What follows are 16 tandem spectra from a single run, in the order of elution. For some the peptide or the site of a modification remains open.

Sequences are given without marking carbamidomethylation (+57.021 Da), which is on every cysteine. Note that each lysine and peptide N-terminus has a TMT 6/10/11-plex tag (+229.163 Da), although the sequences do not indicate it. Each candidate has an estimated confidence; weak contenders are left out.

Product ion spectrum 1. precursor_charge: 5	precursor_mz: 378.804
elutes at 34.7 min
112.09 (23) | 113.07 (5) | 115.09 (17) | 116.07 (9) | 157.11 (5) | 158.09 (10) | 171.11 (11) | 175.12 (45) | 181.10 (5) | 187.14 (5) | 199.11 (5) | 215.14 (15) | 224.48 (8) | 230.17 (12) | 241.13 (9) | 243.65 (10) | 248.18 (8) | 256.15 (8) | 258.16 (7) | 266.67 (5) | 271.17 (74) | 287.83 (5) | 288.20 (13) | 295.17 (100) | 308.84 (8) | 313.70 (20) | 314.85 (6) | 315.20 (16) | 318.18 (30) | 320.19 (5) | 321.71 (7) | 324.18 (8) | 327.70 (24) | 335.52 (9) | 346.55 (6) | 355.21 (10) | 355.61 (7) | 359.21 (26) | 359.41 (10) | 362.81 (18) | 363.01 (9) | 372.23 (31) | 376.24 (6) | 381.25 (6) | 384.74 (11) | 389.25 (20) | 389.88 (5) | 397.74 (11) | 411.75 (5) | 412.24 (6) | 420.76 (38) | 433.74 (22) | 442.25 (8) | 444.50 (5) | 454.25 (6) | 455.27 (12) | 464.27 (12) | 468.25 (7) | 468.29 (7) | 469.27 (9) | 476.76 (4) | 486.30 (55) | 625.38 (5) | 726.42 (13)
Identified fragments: y1 175.12, y2 288.20, y3 389.25, y4 486.30, y4++ 243.65, y5++ 321.71, y6++ 372.23, y7++ 420.76, b1 359.21, b2++ 258.16, b3+++ 224.48, b4++ 384.74, b5++ 442.25, b5+++ 295.17, y1-H2O 157.11, y1-NH3 158.09, y2-NH3 271.17, y4-H2O 468.29, y4-NH3 469.27, y5-NH3 625.38, y6-NH3 726.42, y7-H2O++ 411.75, y7-NH3++ 412.24, y8-H3PO4++ 455.27, b3-NH3++ 327.70, b5-NH3++ 433.74, b6-H3PO4++ 476.76, int. PT-CO 171.11, int. PT-H2O 181.10, int. PT 199.11, int. PTR 355.21, Imm-R-NH3 112.09, whole tag 230.17
Top hit: ERRPDS[+79.9663]PTRPTLR (99%)
Modified residues: phosphorylation on S6
Chemical formula: C73[13C]4H134N26[15N]O26P
Protein's organism: Homo sapiens

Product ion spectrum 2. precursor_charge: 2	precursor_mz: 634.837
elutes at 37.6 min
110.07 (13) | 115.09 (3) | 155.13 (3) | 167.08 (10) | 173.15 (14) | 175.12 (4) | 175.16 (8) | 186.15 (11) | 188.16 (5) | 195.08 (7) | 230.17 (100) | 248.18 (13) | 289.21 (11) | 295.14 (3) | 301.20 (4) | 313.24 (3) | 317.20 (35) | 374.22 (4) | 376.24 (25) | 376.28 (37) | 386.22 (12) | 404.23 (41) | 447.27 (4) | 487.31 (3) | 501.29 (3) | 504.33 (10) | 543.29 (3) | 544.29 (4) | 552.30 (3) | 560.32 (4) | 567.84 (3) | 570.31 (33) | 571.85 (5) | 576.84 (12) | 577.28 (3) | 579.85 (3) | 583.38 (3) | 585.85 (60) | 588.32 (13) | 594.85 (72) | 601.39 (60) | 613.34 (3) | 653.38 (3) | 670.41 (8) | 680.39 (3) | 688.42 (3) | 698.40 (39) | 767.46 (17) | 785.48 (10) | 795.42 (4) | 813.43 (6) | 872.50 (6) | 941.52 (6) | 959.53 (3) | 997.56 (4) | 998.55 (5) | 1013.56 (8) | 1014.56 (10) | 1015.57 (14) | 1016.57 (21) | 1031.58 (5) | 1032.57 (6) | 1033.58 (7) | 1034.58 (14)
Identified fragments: y1 376.28, y2 504.33, y3 601.39, b1 317.20, b2 404.23, b3 501.29, y2-NH3 487.31, y3-H2O 583.38, y4-H3PO4 670.41, y5-H3PO4 767.46, b2-H2O 386.22, b4-H3PO4 570.31, b6-H3PO4 795.42, a1 289.21, a2 376.24, parent-H3PO4++ 585.85, whole tag 230.17
Top hit: SSPS[+79.9663]PQK (98%)
Modified residues: phosphorylation on S4
Chemical formula: C46[13C]8H92N11[15N]2O19P

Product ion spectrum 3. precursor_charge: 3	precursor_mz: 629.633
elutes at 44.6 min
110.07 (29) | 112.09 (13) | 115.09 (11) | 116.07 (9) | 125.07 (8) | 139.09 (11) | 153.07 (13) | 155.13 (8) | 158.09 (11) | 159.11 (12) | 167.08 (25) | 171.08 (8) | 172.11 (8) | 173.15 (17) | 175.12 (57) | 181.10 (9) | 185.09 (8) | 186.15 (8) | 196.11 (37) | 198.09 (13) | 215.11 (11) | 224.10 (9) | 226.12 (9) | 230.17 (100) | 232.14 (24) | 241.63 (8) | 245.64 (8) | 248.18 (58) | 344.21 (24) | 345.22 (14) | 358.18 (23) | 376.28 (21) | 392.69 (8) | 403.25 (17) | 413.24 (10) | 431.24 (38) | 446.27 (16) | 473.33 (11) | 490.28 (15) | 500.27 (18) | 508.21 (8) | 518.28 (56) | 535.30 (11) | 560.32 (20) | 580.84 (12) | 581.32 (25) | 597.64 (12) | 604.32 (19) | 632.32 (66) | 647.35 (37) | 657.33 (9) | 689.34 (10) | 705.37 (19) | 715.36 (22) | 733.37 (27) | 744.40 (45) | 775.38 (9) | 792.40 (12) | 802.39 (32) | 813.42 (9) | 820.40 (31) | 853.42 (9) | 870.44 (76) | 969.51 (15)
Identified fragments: y1 175.12, y2 232.14, y3 345.22, y4 446.27, y5 560.32, y6 647.35, y7 744.40, b1 344.21, b2 431.24, b3 518.28, b4 632.32, b5 733.37, b6 820.40, y1-NH3 158.09, y2-NH3 215.11, y8-H3PO4 813.42, y9-H3PO4 870.44, y10-H3PO4 969.51, b2-H2O 413.24, b3-H2O 500.27, b5-H2O 715.36, b6-H2O 802.39, a2 403.25, a3 490.28, a4 604.32, a5 705.37, a6 792.40, int. PS-H2O 167.08, int. PS 185.09, Imm-R-NH3 112.09, whole tag 230.17
Top hit: NSSNTSVGS[+79.9663]PSNTIGR (99%)
Modified residues: phosphorylation on S9
Chemical formula: C69[13C]4H125N23[15N]O32P
Protein's organism: Homo sapiens

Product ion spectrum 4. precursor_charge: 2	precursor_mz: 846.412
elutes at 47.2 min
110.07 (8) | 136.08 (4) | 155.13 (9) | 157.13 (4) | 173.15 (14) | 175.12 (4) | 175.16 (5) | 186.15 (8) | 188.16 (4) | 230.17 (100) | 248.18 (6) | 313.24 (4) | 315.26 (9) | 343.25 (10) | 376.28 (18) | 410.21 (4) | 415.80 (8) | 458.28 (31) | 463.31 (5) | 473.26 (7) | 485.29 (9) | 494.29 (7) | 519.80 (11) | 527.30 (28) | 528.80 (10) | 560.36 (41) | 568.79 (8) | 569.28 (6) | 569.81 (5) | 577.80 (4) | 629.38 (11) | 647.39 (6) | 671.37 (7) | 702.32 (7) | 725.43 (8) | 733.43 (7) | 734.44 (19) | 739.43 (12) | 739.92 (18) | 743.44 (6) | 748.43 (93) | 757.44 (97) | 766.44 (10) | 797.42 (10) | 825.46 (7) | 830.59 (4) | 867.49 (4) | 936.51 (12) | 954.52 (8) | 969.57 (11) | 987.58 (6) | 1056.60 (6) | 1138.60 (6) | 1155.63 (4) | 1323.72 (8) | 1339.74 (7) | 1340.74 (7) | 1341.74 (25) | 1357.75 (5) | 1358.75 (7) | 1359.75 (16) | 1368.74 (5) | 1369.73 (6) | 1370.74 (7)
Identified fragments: y1 376.28, y2 463.31, y3 560.36, b1 343.25, b2 458.28, y4-H3PO4 629.38, y7-H3PO4 969.57, y7-H3PO4++ 485.29, b3-H3PO4 527.30, b6-H3PO4 867.49, a1 315.26, parent-H3PO4++ 797.42, whole tag 230.17
Top hit: LDS[+79.9663]PSRS[+79.9663]PSK (85%); else LDS[+79.9663]PS[+79.9663]RSPSK (10%)
Localization is not certain.
Modified residues: phosphorylation on S3 and phosphorylation on S7
Chemical formula: C60[13C]8H118N16[15N]2O27P2
Protein's organism: Homo sapiens

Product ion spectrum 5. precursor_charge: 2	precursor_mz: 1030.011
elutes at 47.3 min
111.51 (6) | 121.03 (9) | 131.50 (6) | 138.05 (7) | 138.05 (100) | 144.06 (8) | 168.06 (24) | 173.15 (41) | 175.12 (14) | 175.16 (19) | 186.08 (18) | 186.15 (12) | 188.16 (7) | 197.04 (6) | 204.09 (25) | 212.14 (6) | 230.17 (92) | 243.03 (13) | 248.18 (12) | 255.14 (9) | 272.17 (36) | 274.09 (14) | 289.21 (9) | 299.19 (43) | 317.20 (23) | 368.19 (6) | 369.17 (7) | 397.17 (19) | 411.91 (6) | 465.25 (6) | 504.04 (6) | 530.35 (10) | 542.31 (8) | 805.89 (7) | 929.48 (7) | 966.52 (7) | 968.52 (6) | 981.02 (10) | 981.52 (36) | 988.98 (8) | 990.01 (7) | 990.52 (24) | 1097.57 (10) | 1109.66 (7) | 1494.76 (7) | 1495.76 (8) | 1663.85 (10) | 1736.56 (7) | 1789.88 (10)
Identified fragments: y1 175.12, y2 272.17, y9 929.48, y9++ 465.25, y11 1097.57, y16 1494.76, b1 397.17, y2-NH3 255.14, a1 369.17, parent-H3PO4++ 981.02, whole tag 230.17, y16 isotope 1495.76
Top hit: S[+79.9663]PAGPAATPAQAQAASTPR (75%); else SPAGPAAT[+79.9663]PAQAQAASTPR (10%)
Localization is not certain.
Protein's organism: Homo sapiens

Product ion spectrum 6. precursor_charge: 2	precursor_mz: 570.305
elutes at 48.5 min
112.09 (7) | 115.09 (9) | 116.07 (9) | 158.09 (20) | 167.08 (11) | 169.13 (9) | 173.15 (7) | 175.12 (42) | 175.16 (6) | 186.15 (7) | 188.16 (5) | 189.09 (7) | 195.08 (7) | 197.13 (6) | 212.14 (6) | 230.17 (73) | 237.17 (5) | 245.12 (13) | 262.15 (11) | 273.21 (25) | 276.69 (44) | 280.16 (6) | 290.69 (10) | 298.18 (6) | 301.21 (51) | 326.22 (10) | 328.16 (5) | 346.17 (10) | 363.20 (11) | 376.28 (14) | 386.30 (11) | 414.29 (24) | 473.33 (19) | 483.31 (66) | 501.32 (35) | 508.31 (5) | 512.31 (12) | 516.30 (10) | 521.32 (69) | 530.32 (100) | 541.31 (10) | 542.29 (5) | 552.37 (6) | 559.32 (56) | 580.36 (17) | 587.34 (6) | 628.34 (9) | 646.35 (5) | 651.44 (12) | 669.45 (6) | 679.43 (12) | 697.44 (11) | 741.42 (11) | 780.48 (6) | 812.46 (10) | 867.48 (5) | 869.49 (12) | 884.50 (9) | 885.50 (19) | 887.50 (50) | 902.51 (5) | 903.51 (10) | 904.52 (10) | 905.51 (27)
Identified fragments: y1 175.12, y2 262.15, y3 363.20, y5 559.32, y5++ 280.16, b1 301.21, b2 414.29, y1-NH3 158.09, y2-NH3 245.12, y3-NH3 346.17, y5-H2O 541.31, y5-NH3 542.29, y6-H3PO4 628.34, y7-H3PO4 741.42, b3-H3PO4 483.31, b4-H3PO4 580.36, b5-H3PO4 679.43, b6-H3PO4 780.48, a1 273.21, a2 386.30, parent-H3PO4++ 521.32, int. PV-CO 169.13, int. TS 189.09, int. PV 197.13, int. PVT 298.18, Imm-R-NH3 112.09, whole tag 230.17
Top hit: ALS[+79.9663]PVTSR (99%)
Modified residues: phosphorylation on S3
Chemical formula: C43[13C]4H84N12[15N]O17P
Protein's organism: Homo sapiens

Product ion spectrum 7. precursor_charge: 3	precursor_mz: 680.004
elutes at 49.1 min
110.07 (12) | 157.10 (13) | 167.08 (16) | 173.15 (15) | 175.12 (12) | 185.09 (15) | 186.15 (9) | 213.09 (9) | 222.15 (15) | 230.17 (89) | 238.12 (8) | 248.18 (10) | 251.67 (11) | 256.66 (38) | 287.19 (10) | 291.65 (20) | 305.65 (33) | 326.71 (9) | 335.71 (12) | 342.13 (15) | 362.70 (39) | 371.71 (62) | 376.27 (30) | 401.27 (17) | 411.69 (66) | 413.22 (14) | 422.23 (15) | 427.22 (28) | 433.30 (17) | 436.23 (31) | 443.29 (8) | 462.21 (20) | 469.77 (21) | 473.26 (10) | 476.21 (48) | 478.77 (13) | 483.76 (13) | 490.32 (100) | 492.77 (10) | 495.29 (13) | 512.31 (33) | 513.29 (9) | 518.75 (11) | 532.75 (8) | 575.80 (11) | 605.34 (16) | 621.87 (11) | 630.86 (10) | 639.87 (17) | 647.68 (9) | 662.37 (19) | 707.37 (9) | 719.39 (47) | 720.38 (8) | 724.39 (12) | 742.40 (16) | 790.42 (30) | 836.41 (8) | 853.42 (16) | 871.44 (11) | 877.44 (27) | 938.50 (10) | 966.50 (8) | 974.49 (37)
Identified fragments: y1 376.27, y2 433.30, y3 490.32, y4 605.34, y5 662.37, y6 719.39, y7 790.42, b1 287.19, b2 443.29, b2++ 222.15, b3++ 305.65, b5++ 411.69, b6++ 476.21, b7++ 532.75, b3-H3PO4 512.31, b3-H3PO4++ 256.66, b5-H3PO4 724.39, b5-H3PO4++ 362.70, b6-H3PO4++ 427.22, b7-H3PO4++ 483.76, b9-H3PO4++ 575.80, int. PS-CO 157.10, int. PS-H2O 167.08, int. PS 185.09, int. PD 213.09, int. PDE 342.13, whole tag 230.17
Top hit: GRS[+79.9663]PDELPSAGGDGGK (99%)
Modified residues: phosphorylation on S3
Chemical formula: C76[13C]8H139N22[15N]2O32P
Protein's organism: Homo sapiens

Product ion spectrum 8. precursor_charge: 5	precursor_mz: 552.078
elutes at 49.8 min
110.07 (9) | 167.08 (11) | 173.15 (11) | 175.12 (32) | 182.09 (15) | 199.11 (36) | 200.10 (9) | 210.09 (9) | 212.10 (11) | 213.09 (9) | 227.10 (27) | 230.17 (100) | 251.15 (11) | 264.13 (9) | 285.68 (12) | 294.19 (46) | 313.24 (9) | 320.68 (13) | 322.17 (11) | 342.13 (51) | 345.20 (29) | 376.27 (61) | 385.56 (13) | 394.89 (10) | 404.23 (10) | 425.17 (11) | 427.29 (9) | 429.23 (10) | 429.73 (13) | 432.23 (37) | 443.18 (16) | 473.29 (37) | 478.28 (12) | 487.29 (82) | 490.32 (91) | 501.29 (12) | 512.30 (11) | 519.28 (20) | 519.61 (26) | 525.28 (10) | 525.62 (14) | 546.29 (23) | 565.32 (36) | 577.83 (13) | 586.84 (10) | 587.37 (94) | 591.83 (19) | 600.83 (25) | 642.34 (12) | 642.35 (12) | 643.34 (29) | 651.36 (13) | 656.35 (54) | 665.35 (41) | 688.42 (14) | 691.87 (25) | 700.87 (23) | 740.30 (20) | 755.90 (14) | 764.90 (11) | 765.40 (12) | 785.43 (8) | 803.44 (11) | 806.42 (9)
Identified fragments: y1 376.27, y2 490.32, y3 587.37, y3++ 294.19, y4 688.42, y5 803.44, b1 345.20, b2 432.23, b5++ 487.29, y2-NH3 473.29, y3-NH3++ 285.68, y5-H2O 785.43, b5-H2O++ 478.28, b7-H3PO4++ 565.32, b8-H3PO4++ 600.83, b10-H3PO4++ 700.87, b11-H3PO4++ 764.90, a2 404.23, a3 501.29, int. TP 199.11, int. AQ 200.10, int. PN 212.10, int. PE 227.10, int. PED 342.13, int. TPED 443.18, whole tag 230.17, b11-H3PO4++ isotope 765.40
Top hit: DSPSKSS[+79.9663]AEAQTPEDTPNK (45%); else DSPSKS[+79.9663]SAEAQTPEDTPNK (30%); else DSPS[+79.9663]KSSAEAQTPEDTPNK (20%)
Localization is not certain.
Protein's organism: Homo sapiens

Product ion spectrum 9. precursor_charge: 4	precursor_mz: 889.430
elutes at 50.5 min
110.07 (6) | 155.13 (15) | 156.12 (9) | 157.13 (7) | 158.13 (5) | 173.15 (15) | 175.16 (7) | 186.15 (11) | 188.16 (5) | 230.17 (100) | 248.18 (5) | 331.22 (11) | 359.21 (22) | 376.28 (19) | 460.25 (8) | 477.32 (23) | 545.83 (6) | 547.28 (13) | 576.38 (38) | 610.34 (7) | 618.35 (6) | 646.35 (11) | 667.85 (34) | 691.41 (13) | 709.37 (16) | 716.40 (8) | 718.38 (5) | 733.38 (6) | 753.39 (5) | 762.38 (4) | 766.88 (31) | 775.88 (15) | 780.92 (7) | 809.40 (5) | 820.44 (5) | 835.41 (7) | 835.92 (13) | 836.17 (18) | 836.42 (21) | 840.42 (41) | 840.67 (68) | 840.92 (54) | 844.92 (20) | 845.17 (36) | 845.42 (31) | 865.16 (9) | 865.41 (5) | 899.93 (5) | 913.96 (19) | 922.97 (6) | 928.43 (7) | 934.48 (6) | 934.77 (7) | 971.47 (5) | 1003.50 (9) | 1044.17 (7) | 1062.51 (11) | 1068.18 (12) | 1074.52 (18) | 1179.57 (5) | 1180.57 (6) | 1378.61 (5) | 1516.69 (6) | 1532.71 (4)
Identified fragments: y1 376.28, y2 477.32, y3 576.38, y4 691.41, y5 820.44, y6 934.48, b1 359.21, b2 460.25, b3 547.28, b4 646.35, b5 733.38, b6++ 545.83, b7++ 610.34, b8++ 667.85, y7-H3PO4 1003.50, y9-H3PO4++ 716.40, y10-H3PO4++ 780.92, y12-H3PO4++ 913.96, y13-H3PO4++ 971.47, b9-H3PO4++ 709.37, b10-H3PO4++ 766.88, b11-H3PO4++ 835.41, b12-H3PO4++ 899.93, a1 331.22, a4 618.35, Imm-H 110.07
Top hit: ETSVSKEDT[+79.9663]DHEEKAS[+79.9663]NEDVTK (99%)
Modified residues: phosphorylation on T9 and phosphorylation on S16
Chemical formula: C131[13C]16H242N32[15N]4O60P2
Protein's organism: Homo sapiens

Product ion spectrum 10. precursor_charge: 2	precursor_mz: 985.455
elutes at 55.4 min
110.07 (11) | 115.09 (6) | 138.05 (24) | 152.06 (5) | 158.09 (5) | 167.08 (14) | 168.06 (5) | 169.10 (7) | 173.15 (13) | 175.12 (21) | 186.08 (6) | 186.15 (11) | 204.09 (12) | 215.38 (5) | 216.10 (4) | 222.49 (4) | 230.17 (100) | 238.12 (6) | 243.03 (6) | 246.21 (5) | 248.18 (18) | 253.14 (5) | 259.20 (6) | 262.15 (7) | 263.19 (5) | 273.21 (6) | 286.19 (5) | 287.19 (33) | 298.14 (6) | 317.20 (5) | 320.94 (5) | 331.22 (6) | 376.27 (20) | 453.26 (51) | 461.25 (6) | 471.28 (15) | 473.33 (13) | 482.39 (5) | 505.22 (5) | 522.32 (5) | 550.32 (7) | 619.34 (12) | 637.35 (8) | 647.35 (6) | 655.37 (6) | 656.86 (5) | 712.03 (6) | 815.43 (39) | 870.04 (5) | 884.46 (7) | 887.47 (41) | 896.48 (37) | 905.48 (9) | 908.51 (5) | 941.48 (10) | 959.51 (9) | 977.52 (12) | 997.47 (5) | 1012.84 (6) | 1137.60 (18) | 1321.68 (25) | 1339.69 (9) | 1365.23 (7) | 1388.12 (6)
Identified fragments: y1 175.12, y2 262.15, y4 461.25, y6 647.35, y8 815.43, b1 287.19, y1-NH3 158.09, y9-H3PO4 884.46, y10-H3PO4 941.48, y12-H3PO4 1137.60, y14-H3PO4 1321.68, b3-H3PO4 453.26, b4-H3PO4 550.32, b5-H3PO4 637.35, a1 259.20, whole tag 230.17
Top hit: GPS[+79.9663]PSPVGS[+79.9663]PASVAQSR (65%); else GPSPS[+79.9663]PVGS[+79.9663]PASVAQSR (35%)
Localization is not certain.
Protein's organism: Homo sapiens

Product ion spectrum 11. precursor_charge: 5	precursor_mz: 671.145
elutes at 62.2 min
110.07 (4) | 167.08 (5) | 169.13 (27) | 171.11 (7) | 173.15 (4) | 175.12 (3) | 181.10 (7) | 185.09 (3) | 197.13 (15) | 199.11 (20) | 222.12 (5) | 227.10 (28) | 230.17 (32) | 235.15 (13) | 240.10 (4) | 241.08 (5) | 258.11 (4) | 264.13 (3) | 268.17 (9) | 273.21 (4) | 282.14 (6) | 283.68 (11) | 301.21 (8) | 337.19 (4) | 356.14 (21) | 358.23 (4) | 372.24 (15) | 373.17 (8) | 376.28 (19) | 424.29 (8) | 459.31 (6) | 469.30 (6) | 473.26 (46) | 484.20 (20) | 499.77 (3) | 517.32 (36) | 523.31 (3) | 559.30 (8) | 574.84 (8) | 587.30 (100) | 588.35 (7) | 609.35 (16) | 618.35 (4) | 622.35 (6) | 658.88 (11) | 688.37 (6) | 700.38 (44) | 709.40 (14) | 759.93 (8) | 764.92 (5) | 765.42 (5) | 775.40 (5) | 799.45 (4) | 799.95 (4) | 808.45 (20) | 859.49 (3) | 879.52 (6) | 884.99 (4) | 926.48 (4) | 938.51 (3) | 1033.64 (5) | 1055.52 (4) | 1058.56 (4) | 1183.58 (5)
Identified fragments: y1 376.28, y3++ 424.29, y5 1033.64, y5++ 517.32, y6++ 574.84, b1 301.21, b2 358.23, b3 473.26, b4 587.30, b5 700.38, b7 926.48, b8 1055.52, b9 1183.58, y7-H3PO4++ 609.35, y8-H3PO4++ 658.88, y9-H3PO4++ 709.40, y10-H3PO4++ 759.93, y11-H3PO4++ 808.45, a1 273.21, a4 559.30, int. PV-CO 169.13, int. VA 171.11, int. TP-H2O 181.10, int. PV 197.13, int. TP 199.11, int. PE 227.10, int. EQ-H2O 240.10, int. EQ 258.11, int. PVA 268.17, int. PEE 356.14, int. PEEQ 484.20, whole tag 230.17
Top hit: AGDNIPEEQPVASTPTTVS[+79.9663]DGENKK (95%)
Modified residues: phosphorylation on S19
Chemical formula: C131[13C]12H235N33[15N]3O53P
Protein's organism: Homo sapiens

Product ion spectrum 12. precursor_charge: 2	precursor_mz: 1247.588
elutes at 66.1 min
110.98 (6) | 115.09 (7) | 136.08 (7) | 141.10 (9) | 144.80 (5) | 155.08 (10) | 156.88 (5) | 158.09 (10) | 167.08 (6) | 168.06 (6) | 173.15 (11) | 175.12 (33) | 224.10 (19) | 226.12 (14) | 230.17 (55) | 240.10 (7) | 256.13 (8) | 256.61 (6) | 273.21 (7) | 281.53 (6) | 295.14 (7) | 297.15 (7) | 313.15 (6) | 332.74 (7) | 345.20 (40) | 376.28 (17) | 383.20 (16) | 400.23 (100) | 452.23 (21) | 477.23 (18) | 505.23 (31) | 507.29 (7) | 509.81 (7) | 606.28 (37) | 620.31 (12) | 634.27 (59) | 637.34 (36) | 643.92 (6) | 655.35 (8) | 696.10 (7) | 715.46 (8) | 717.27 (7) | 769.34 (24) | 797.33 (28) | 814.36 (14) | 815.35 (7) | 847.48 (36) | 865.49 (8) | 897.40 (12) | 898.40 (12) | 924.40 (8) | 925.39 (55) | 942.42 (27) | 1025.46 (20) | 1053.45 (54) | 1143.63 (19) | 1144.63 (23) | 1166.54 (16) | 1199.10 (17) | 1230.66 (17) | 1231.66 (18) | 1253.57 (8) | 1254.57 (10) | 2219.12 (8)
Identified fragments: y1 175.12, y4 400.23, b1 345.20, b2 505.23, b3 634.27, b4 797.33, b5 925.39, b6 1053.45, b7 1166.54, b8 1253.57, y1-NH3 158.09, y4-NH3 383.20, y7-H3PO4 637.34, y9-H3PO4 847.48, y13-H3PO4 1143.63, y14-H3PO4 1230.66, a2 477.23, a3 606.28, a4 769.34, a5 897.40, a6 1025.46, int. PG 155.08, int. PGA 226.12, int. PGAA 297.15, int. SPGA 313.15, int. PGAAPL 507.29, Imm-Y 136.08, whole tag 230.17, a5 isotope 898.40, y13-H3PO4 isotope 1144.63, y14-H3PO4 isotope 1231.66, b8 isotope 1254.57
Top hit: DCEYQQISPGAAPLPAS[+79.9663]PGAR (98%)
Modified residues: phosphorylation on S17
Chemical formula: C101[13C]4H166N28[15N]O37PS
Protein's organism: Homo sapiens

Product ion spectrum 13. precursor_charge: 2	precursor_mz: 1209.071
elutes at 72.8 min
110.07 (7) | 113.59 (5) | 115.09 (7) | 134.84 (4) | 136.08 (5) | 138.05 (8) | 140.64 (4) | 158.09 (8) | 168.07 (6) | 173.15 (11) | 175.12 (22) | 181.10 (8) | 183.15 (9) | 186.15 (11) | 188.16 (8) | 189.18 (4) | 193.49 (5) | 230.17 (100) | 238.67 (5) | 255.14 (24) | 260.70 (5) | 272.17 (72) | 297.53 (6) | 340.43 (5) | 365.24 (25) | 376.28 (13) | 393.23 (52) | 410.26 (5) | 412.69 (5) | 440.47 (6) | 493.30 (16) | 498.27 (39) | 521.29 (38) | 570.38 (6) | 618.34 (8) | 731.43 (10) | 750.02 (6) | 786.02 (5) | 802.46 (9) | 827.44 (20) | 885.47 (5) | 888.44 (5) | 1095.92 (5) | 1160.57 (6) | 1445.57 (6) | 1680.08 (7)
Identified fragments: y1 175.12, y2 272.17, y4 498.27, b1 393.23, b2 521.29, b3 618.34, b4 731.43, b5 802.46, y1-NH3 158.09, y2-NH3 255.14, y7-H3PO4 827.44, a1 365.24, a2 493.30, Imm-Y 136.08, whole tag 230.17
Top hit: YQPLASTASDNDFVT[+79.9663]PEPR (95%)
Modified residues: phosphorylation on T15
Chemical formula: C100[13C]4H159N25[15N]O38P
Protein's organism: Homo sapiens

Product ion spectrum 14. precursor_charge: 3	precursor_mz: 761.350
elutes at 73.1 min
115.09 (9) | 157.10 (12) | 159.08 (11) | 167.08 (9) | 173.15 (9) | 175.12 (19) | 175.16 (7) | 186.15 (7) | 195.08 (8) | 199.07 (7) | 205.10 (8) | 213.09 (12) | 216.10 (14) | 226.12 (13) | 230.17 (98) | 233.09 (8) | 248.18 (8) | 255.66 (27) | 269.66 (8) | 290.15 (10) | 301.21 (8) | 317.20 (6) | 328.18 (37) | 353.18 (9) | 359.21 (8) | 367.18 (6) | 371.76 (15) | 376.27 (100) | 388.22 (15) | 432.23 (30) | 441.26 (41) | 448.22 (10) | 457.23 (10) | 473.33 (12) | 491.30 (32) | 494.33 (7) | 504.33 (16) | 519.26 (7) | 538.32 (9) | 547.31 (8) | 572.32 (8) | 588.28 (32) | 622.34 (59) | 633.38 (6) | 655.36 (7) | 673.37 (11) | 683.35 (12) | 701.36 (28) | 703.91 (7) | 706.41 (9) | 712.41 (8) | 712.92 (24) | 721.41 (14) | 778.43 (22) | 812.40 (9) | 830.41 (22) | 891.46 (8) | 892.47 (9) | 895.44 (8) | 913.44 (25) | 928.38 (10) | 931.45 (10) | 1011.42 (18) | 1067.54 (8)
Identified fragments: y1 376.27, y2 491.30, y3 622.34, y4 721.41, y5 778.43, b1 317.20, b2 432.23, b3 519.26, b6 928.38, b4-H3PO4 588.28, b5-H3PO4 701.36, b6-H3PO4 830.41, b7-H3PO4 931.45, b7-H2O 1011.42, whole tag 230.17
Top hit: SDSS[+79.9663]LETMENTGVMDK (95%)
Modified residues: phosphorylation on S4
Chemical formula: C84[13C]8H155N20[15N]2O38PS2
Protein's organism: Homo sapiens

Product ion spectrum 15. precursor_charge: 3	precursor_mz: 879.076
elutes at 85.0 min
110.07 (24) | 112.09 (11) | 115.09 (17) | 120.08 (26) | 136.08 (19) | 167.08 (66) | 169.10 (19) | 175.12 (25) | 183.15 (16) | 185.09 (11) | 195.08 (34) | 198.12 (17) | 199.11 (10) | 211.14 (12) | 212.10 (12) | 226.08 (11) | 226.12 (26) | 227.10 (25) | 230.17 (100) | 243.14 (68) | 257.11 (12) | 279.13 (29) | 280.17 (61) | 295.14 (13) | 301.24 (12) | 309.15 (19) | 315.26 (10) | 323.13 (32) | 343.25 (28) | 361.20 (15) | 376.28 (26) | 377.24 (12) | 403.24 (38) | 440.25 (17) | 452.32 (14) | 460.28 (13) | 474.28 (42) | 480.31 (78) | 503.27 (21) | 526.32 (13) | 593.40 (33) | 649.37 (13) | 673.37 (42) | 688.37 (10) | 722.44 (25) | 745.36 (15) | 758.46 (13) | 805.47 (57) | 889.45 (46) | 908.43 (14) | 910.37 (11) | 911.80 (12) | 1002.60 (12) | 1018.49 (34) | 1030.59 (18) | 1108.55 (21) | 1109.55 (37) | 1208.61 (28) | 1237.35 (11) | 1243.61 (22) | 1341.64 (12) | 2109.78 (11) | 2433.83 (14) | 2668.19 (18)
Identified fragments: y1 175.12, y2 361.20, y3 474.28, y5 688.37, y8 889.45, y9 1018.49, y11 1243.61, b1 343.25, b2 480.31, b3 593.40, b4 722.44, b5-H3PO4 805.47, b5-H3PO4++ 403.24, b7-H3PO4 1030.59, a1 315.26, a2 452.32, Imm-H 110.07, Imm-R-NH3 112.09, whole tag 230.17
Top hit: LHLET[+79.9663]PQPS[+79.9663]PQEGGSVDIWR (99%)
Modified residues: phosphorylation on T5 and phosphorylation on S9
Chemical formula: C107[13C]4H174N29[15N]O40P2
Protein's organism: Homo sapiens

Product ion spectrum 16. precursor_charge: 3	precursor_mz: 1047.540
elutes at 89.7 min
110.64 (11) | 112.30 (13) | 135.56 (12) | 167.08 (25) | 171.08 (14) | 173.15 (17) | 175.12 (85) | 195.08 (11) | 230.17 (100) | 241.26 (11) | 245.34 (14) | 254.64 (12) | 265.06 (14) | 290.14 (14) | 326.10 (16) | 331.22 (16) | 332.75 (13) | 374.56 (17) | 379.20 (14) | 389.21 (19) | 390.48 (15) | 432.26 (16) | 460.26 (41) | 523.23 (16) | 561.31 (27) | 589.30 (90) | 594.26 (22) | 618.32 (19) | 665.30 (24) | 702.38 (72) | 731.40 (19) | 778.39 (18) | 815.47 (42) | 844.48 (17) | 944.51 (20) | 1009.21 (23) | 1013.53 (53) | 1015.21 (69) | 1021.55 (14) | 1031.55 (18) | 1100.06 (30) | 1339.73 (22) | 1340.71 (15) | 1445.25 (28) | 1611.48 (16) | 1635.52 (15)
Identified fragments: y1 175.12, y2 290.14, y3 389.21, y5 618.32, y6 731.40, y7 844.48, b1 331.22, b2 460.26, b3 589.30, b4 702.38, b5 815.47, b6 944.51, b7 1031.55, b7-H2O 1013.53, b16-H3PO4++ 1100.06, a2 432.26, a3 561.31, whole tag 230.17
Top hit: TEELIESPKLESS[+79.9663]EGEIIQTVDR (45%); else TEELIESPKLES[+79.9663]SEGEIIQTVDR (40%); else TEELIES[+79.9663]PKLESSEGEIIQTVDR (15%)
Localization is not certain.
Protein's organism: Homo sapiens

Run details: The sample is from Homo sapiens. Digest: trypsin. The instrument used was Q Exactive.